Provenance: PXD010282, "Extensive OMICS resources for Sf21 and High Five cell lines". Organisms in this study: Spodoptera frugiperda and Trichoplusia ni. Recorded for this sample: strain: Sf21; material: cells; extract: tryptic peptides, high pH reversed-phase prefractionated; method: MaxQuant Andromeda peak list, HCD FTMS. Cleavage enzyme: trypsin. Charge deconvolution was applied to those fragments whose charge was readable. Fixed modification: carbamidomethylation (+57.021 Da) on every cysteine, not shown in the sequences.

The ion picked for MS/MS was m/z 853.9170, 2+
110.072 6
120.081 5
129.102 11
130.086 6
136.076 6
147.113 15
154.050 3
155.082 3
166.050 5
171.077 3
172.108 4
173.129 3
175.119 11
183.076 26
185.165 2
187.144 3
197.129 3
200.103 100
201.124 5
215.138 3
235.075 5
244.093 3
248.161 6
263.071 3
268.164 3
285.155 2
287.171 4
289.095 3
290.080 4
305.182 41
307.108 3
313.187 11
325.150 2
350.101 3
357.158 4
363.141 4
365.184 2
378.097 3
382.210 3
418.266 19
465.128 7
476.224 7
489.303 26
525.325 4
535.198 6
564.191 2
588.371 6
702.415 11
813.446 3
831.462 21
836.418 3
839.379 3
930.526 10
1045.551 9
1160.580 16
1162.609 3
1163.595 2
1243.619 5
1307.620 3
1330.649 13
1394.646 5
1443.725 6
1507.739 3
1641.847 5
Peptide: AQLSM[+15.9949]DDVENVAIGTK - 0.99
Chemical formula: C70H119N19O28S
Calculated monoisotopic mass: 1705.8193 Da
Precursor error: +0.1 ppm
Bond coverage: 14 of 15
Order taken from the database: A1-Q2
Matched peaks: 129.102 is y1-H2O; 130.086 is y1-NH3; 147.113 is y1; 172.108 is a2; 173.129 is internal LS-CO; 183.076 is b2-NH3; 200.103 is b2; 201.124 is internal LS; 235.075 is internal SM[+15.9949]; 244.093 is internal EN; 248.161 is y2; 263.071 is internal M[+15.9949]D; 285.155 is internal NVA; 287.171 is y3-H2O; 305.182 is y3; 313.187 is b3; 350.101 is internal SM[+15.9949]D; 378.097 is internal M[+15.9949]DD; 382.210 is b4-H2O; 418.266 is y4; 465.128 is internal SM[+15.9949]DD; 489.303 is y5; 588.371 is y6; 702.415 is y7; 813.446 is y8-H2O; 831.462 is y8; 930.526 is y9; 1045.551 is y10; 1160.580 is y11; 1243.619 is y12-CH4SO; 1307.620 is y12; 1330.649 is y13-CH4SO; 1394.646 is y13; 1443.725 is y14-CH4SO; 1507.739 is y14